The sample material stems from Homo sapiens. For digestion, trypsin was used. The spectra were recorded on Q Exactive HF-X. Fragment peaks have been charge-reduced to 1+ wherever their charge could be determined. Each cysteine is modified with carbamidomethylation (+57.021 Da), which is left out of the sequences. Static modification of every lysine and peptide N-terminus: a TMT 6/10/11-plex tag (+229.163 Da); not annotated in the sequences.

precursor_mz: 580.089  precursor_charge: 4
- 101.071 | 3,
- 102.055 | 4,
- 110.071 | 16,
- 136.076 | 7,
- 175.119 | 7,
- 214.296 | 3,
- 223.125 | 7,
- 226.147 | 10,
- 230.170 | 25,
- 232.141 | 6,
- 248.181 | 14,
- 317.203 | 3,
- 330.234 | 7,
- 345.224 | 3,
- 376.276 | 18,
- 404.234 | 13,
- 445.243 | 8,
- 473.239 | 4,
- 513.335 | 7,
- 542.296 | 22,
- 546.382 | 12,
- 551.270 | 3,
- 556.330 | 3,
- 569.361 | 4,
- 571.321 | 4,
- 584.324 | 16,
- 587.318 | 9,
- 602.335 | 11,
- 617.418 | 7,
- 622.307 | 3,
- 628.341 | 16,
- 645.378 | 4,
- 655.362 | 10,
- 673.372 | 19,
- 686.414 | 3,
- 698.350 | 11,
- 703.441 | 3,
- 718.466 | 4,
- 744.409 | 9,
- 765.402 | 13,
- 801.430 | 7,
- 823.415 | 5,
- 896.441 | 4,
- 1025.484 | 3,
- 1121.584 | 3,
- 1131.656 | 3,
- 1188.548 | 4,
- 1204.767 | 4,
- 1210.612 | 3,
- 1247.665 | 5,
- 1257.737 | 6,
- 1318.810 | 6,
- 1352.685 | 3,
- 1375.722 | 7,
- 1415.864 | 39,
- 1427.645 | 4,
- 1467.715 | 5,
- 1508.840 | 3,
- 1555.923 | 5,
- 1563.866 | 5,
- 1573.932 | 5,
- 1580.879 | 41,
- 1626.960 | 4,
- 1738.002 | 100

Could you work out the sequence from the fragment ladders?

Converting the precursor at m/z 580.089 (4+) to neutral mass gives 2316.327 Da.

y series from the C-terminal end, starting value H2O + H+ (19.018):
y1 376.276: +357.258 = K(+229.16)
y3 546.382: +170.106 = a mass that would fit A + V, or G + L/I
y4 617.418: +71.036 = A
y5 718.466: +101.048 = T
y7 1204.767: +486.301 = a mass that would fit E + K(+229.16)
y8 1318.810: +114.043 = N
y9 1415.864: +97.054 = P
y11 1573.932: +158.068 = a mass that would fit A + S, or G + T
MH+ exceeds the last y ion by 743.40, corresponding to unidentified residues

From the N-terminus, the b series, with one proton (1.007) as its origin:
b1 317.203: +316.196 = S with the terminal +229.16
b2 404.234: +87.031 = S
b4 602.335: +198.101 = a mass that would fit P + T
b5 673.372: +71.037 = A
b6 744.409: +71.037 = A
b7 801.430: +57.021 = G

Across the two ladders, b 801.430 to the complement of y 1415.864: 101.05 = T

From these steps alone: SS<198.101>AAGTPN<486.301>TA<170.106>K.

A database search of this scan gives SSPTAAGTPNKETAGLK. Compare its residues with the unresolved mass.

Gap 198.101 -> PT (198.100)
Gap 486.301 -> K(+229.16)E (486.300)
Gap 170.106 -> GL (170.106)
Whole peptide: calculated 2316.326 Da, measured 2316.327.

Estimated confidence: secure, 99%
Peak labels: y1+ (376.276) | y3+ (546.382) | y4+ (617.418) | y5+ (718.466) | y7+ (1204.767) | y8+ (1318.810) | y9+ (1415.864) | y11+ (1573.932) | b1+ (317.203) | b2+ (404.234) | b4+ (602.335) | b5+ (673.372) | b6+ (744.409) | b7+ (801.430) | y11-H2O+ (1555.923) | y12-H2O+ (1626.960) | b4-H2O+ (584.324) | b5-H2O+ (655.362) | a5+ (645.378) | int PNK (569.361) | Imm-E (102.055) | intact tag (230.170)